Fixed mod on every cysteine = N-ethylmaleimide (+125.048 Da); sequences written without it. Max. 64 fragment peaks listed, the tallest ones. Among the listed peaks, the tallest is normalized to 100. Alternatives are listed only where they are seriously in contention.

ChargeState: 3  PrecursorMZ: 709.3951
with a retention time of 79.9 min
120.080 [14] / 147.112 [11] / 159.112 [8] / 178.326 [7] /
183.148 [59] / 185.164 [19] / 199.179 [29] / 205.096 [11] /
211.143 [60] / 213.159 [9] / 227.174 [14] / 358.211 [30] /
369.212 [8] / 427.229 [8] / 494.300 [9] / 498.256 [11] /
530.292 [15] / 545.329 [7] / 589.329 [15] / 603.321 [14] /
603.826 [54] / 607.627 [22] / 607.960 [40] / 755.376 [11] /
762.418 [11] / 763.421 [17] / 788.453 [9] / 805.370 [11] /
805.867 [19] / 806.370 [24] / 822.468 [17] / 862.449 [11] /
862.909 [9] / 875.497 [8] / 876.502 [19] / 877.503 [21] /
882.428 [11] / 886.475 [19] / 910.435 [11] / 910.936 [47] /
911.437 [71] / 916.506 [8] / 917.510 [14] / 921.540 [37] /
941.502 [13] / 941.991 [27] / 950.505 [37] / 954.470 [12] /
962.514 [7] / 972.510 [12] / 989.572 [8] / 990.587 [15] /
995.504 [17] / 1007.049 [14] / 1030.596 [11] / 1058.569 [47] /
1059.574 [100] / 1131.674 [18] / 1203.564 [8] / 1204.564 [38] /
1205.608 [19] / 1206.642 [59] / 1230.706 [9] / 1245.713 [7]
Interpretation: ILQNFQHNPIVNTIFLSK
How sure: high
Modifications: none | Theoretical neutral mass: 2125.1684 Da | Backbone bonds with an ion: 9 of 17 | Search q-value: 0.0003 | Residues the ladder does not order: N4-H7, P9-I10, N12-I14, F15-S17
Peak annotations:
m/z 147.112: y1
m/z 494.300: y4
m/z 822.468: y7
m/z 921.540: y8
m/z 1131.674: y10
m/z 1245.713: y11
m/z 886.475: y15^2+
m/z 950.505: y16^2+
m/z 1007.049: y17^2+
m/z 227.174: b2
m/z 995.504: b8
m/z 498.256: b8^2+
m/z 603.321: b10^2+
m/z 941.502: y16-H2O^2+
m/z 941.991: y16-NH3^2+
m/z 199.179: a2
m/z 120.080: F immonium

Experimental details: Species in the dataset: Yarrowia lipolytica and Rhodotorula toruloides. Recorded for this sample: strain: IFO0880; material: cells; method: label-free data-dependent acquisition, Orbitrap Fusion Lumos. The proteins were cleaved with trypsin. MS/MS fragmentation: HCD.